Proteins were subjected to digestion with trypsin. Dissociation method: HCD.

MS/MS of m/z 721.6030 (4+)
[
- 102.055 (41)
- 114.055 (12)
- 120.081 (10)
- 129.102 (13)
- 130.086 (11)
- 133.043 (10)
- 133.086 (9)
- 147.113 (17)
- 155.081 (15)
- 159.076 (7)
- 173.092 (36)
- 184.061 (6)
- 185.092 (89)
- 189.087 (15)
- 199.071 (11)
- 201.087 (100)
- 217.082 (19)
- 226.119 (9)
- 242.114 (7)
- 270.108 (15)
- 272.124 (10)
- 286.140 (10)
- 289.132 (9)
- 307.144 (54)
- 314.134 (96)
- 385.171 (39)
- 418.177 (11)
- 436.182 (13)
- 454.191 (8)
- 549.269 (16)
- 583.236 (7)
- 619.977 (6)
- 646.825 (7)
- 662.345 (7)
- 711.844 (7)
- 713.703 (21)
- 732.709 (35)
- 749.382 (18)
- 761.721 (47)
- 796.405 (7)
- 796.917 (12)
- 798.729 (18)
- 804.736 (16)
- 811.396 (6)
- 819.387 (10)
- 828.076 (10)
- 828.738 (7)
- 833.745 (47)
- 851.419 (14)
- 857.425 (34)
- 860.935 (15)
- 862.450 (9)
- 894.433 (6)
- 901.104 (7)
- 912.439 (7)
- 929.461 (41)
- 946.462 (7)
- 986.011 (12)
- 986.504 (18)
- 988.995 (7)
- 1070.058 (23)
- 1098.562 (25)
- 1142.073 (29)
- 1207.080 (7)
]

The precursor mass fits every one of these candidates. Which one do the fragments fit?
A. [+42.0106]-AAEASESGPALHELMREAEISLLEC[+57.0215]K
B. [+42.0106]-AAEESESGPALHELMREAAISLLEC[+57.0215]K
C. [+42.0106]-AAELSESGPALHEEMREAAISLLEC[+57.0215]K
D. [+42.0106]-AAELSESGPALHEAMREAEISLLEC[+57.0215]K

A, sequence [+42.0106]-AAEASESGPALHELMREAEISLLEC[+57.0215]K. Matching b and y ions: 23 for A, 10 for B, 10 for C and 10 for D.

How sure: 0.99
Explained peaks:
102.055	immonium E
114.055	b1
129.102	y1-H2O
130.086	y1-NH3
133.043	immonium C(cam)
147.113	y1
155.081	int. GP
159.076	int. AS
173.092	int. AE-CO
185.092	b2
189.087	int. SE-CO
199.071	int. SE-H2O
201.087	int. AE
217.082	int. SE
226.119	int. GPA
242.114	int. SGP
272.124	int. AEA
286.140	a3
289.132	y2-H2O
307.144	y2
314.134	b3
385.171	b4
418.177	y3-H2O
436.182	y3
454.191	b5-H2O
549.269	y4
583.236	b6-H2O
619.977	y15³⁺
713.703	y18³⁺
732.709	y19³⁺
749.382	y6
761.721	y20³⁺
796.405	y13²⁺
804.736	y21³⁺
833.745	y22³⁺
857.425	y23³⁺
860.935	y14²⁺
929.461	y15²⁺
986.011	y16²⁺
1070.058	y18²⁺
1098.562	y19²⁺
1142.073	y20²⁺